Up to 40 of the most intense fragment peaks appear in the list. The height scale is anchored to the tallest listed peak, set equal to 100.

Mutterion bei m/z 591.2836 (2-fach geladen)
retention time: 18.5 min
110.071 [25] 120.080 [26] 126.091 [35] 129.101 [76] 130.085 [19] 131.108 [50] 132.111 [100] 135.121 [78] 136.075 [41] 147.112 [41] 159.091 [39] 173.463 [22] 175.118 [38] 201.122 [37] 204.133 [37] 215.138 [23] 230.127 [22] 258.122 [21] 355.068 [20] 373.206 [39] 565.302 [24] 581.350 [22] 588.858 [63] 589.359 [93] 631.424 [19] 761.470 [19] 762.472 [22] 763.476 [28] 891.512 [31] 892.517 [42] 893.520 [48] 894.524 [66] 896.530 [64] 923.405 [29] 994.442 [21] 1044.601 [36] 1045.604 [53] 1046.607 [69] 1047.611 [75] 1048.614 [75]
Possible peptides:
#1 GSGHYITFDGK	toss-up
Neutral mass: 1180.553 Da
Annotation:
mz,ion
129.101,y(1)-H2O
147.112,y(1)
136.075,imm Y
204.133,y(2)
120.080,imm F
110.071,imm H
130.085,y(1)-NH3

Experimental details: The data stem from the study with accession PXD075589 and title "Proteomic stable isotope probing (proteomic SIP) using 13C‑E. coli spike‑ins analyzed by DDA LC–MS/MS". Peptides were produced with trypsin as the protease. Which instrument and fragmentation? Orbitrap Fusion and HCD.